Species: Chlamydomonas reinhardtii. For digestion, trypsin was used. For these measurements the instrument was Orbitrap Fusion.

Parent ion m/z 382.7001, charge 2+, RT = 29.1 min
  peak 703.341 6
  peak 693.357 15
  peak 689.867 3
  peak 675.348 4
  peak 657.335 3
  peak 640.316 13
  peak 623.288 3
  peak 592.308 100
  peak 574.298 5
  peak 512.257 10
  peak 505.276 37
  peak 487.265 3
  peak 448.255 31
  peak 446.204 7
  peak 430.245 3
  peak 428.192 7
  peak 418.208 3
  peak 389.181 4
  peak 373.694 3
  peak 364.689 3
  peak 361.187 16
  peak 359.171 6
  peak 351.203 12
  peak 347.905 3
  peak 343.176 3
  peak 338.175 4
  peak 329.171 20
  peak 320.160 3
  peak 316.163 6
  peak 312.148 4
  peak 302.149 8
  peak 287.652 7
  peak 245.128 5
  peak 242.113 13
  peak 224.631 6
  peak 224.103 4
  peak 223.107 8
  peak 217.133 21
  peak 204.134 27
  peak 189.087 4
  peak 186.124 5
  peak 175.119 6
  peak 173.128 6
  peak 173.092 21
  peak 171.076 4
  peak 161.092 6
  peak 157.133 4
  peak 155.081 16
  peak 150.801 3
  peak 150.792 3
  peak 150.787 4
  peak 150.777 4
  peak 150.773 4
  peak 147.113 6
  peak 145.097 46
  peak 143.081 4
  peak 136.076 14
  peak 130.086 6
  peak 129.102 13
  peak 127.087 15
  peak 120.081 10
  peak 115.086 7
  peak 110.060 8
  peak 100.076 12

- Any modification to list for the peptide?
  No reportable modification.

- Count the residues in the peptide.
  It has 8 residues.

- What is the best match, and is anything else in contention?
  1) ATSGPFGK | 99%

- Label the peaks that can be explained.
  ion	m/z
imm. F	120.081
y1-H2O	129.102
y1-NH3	130.086
a2	145.097
y1	147.113
b2-H2O	155.081
TS-CO internal	161.092
TS-H2O internal	171.076
b2	173.092
y2-H2O	186.124
TS internal	189.087
y2	204.134
PF-CO internal	217.133
y4++	224.631
b3-H2O	242.113
PF internal	245.128
y6-H2O++	287.652
GPF internal	302.149
y7-H2O++	338.175
y3	351.203
GPFG internal	359.171
precursor-H2O++	373.694
SGPF internal	389.181
y4-H2O	430.245
y4	448.255
y5	505.276
y6-H2O	574.298
y6	592.308
y7-H2O	675.348
y7	693.357